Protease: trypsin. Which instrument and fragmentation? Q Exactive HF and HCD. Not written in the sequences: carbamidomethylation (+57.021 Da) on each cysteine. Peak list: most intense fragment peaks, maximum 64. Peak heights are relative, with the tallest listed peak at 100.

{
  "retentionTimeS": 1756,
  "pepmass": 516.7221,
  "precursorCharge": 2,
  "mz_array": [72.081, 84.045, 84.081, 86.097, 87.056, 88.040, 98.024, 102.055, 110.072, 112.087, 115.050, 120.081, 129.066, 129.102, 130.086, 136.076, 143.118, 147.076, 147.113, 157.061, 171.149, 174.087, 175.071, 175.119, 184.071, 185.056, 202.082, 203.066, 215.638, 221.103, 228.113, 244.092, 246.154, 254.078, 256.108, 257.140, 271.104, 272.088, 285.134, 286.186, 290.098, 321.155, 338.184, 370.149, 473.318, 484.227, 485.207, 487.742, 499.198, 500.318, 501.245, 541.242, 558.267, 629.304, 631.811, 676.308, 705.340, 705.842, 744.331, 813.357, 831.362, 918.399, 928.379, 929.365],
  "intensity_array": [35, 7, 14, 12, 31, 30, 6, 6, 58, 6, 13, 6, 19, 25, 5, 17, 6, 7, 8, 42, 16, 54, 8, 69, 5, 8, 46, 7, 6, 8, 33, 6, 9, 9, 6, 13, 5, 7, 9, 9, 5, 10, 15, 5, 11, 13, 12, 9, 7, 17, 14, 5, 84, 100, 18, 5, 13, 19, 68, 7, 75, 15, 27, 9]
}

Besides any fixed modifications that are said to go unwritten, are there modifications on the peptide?
No, nothing to report.

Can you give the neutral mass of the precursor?
Evaluating 2 × (m/z − 1.00728) gives 1031.430 Da.

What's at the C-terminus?
Arginine, R.

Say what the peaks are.
y1 (175.119), y2 (338.184), y3 (501.245), y4 (558.267), y5 (629.304), y6 (744.331), y7 (831.362), y8 (918.399), b2 (202.082), y2-NH3 (321.155), y4-NH3 (541.242), y7-H2O (813.357), b2-H2O (184.071), b2-NH3 (185.056), b3-H2O (271.104), b3-NH3 (272.088), a1 (87.056), a2 (174.087), internal AG (129.066), internal SS-CO (147.076), internal SS-H2O (157.061), internal SS (175.071), internal SD (203.066), internal DAG (244.092), internal SSD (290.098), immonium D (88.040), immonium R-NH3 (112.087), immonium Y (136.076)

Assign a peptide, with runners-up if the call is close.
NSSDAGYYR 0.99

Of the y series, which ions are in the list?
y1, y2, y3, y4, y5, y6, y7 and y8.

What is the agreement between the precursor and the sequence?
-1.2 ppm, based on a calculated m/z of 516.7227.

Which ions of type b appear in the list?
b2.

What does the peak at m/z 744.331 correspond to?
m/z 744.331 is labelled y6, which refers to the last 6 residues (DAGYYR), charge 1+.